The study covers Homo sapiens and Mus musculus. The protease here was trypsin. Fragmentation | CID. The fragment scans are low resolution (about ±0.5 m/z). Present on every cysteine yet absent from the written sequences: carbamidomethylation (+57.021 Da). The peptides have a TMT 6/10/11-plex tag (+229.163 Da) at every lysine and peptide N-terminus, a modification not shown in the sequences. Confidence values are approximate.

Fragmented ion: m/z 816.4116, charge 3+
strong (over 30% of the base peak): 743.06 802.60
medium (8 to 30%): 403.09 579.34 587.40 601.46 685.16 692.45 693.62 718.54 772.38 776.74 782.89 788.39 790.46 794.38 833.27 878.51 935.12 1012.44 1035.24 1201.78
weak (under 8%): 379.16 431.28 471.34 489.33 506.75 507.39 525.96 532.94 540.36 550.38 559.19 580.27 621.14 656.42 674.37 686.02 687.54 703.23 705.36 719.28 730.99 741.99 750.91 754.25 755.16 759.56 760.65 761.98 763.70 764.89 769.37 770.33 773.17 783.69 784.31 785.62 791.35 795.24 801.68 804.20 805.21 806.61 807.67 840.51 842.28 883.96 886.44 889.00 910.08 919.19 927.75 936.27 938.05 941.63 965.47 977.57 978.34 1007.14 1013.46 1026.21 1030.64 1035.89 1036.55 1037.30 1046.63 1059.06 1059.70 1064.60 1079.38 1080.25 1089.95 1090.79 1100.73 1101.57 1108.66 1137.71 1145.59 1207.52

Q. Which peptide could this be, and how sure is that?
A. {"MHNSLEAPMQNCIISIFGR": "99%"}

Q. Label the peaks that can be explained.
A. y3 (379.16), y5 (579.34), y6 (692.45), y8 (965.47), y10 (1207.52), y12++ (718.54), b7 (1012.44), b10++ (685.16), b13++ (878.51), b14++ (935.12), y7-NH3 (788.39), b5-H2O (794.38), b16++ or y18-H2O++ (1035.24), y5 M+1 (580.27), b5-H2O M+1 (795.24), b7 M+1 (1013.46)

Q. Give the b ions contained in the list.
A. b7, b10, b13 and b14.

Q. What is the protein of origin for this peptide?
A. Protein 4.2 (Epb42, P49222, Mus musculus), residues 610 to 628.

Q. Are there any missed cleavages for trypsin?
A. Count: 0.

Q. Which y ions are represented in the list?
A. y3, y5, y6, y8, y10 and y12.